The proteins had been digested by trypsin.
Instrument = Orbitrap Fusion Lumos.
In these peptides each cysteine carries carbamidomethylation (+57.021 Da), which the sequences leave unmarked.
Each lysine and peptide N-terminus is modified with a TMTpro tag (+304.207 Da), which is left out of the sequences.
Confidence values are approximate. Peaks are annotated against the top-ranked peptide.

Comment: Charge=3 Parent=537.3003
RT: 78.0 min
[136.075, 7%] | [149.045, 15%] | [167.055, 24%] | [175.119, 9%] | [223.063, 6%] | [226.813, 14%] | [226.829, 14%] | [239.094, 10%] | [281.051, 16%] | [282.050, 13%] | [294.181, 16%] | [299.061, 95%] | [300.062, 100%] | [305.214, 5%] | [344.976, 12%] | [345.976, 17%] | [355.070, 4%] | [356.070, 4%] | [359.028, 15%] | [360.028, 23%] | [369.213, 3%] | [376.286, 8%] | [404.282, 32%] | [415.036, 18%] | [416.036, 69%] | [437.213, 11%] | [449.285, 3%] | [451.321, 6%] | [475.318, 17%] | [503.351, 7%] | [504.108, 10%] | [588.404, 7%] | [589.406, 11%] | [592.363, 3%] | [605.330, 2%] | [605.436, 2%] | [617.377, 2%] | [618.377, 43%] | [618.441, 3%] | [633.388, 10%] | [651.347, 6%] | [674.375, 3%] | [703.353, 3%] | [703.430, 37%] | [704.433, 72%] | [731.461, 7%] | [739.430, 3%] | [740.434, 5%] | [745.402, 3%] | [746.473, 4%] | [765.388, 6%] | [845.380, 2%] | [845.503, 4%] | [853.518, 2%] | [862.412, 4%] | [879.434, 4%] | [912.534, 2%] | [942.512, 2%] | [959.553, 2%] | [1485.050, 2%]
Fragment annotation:
175.119  y1 +R
437.213  y3 +FD
651.347  y5 +LT
765.388  y6 +N
879.434  y7 +N
404.282  b1 +V
503.351  b2 +V
618.377  b3 +D
731.461  b4 +L
845.503  b5 +N
959.553  b6 +N
862.412  y7-NH3
942.512  b6-NH3
376.286  a1
305.214  cleaved tag
Candidate: VVDLNNLTFDR, 99%
Modified residues: only the fixed ones; Intensity explained: 18%; Bond coverage: 8 of 10; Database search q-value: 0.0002